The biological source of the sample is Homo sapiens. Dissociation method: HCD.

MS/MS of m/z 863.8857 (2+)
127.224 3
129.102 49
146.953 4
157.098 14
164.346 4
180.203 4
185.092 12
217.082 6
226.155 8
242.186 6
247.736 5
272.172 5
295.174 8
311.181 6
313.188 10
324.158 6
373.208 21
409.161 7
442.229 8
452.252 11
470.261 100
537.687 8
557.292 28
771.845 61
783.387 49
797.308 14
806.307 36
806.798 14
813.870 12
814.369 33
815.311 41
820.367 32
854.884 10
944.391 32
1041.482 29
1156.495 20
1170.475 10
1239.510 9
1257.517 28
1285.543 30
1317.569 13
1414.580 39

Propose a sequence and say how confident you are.
SPKEEDEEPESPPEK (prob. 99%)

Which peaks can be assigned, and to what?
470.261 → y4
771.845 → y13^2
783.387 → y7
129.102 → y1-H2O
1414.580 → y12
944.391 → b8
820.367 → y14^2
1285.543 → y11
1041.482 → y9
1257.517 → b11
557.292 → y5
373.208 → y3
1156.495 → y10
157.098 → a2
185.092 → b2
452.252 → y4-H2O
313.188 → b3
1170.475 → b10
854.884 → parent-H2O^2
1239.510 → b11-H2O
226.155 → internal PK
295.174 → b3-H2O
442.229 → b4
217.082 → internal ES

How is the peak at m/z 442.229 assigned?
The peak at m/z 442.229 is the ion b4, which here means the first 4 residues (SPKE), charge 1+.